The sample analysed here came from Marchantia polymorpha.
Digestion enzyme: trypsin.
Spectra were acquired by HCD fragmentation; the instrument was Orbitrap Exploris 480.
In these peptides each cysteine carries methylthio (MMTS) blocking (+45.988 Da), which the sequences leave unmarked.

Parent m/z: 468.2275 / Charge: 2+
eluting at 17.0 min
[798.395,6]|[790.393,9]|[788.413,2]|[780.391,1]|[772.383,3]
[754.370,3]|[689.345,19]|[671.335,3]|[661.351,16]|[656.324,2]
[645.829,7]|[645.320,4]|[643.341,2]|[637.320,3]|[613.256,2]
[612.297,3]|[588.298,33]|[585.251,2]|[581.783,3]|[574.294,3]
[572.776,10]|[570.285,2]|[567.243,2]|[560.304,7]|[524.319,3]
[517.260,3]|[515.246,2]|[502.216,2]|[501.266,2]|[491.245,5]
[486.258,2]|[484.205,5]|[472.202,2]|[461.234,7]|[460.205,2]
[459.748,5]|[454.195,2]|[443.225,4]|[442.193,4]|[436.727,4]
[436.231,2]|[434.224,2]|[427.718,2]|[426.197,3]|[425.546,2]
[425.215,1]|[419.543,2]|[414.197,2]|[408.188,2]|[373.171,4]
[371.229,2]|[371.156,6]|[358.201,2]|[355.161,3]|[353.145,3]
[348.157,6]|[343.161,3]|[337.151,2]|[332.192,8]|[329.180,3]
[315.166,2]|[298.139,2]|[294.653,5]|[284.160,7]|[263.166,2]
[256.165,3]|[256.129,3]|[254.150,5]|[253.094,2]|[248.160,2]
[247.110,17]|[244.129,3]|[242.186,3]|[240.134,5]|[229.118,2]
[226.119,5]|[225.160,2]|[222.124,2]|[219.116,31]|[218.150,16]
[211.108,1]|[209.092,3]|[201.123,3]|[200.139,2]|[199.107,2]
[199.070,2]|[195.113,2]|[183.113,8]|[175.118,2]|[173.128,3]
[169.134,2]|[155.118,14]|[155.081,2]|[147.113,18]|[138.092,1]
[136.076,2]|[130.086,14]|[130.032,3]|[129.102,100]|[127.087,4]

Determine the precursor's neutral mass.
By the relation M = (m/z − 1.00728) × 2, M is 934.440 Da.

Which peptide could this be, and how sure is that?
#1 M[Oxidation]VTPGSEAK 0.99

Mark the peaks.
- 147.113: y1
- 218.150: y2
- 434.224: y4
- 491.245: y5
- 588.298: y6
- 294.653: y6++
- 689.345: y7
- 788.413: y8
- 247.110: b2
- 348.157: b3
- 129.102: y1-H2O
- 130.086: y1-NH3
- 200.139: y2-H2O
- 201.123: y2-NH3
- 329.180: y3-H2O
- 570.285: y6-H2O
- 671.335: y7-H2O
- 183.113: b2-CH4SO
- 284.160: b3-CH4SO
- 219.116: a2
- 436.231: precursor-CH4SO++
- 256.129: TPG internal
- 343.161: TPGS internal
- 371.156: PGSE internal
- 442.193: PGSEA internal

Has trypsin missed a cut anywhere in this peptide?
It has none.

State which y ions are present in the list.
y1, y2, y4, y5, y6, y7 and y8.

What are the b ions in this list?
b2 and b3.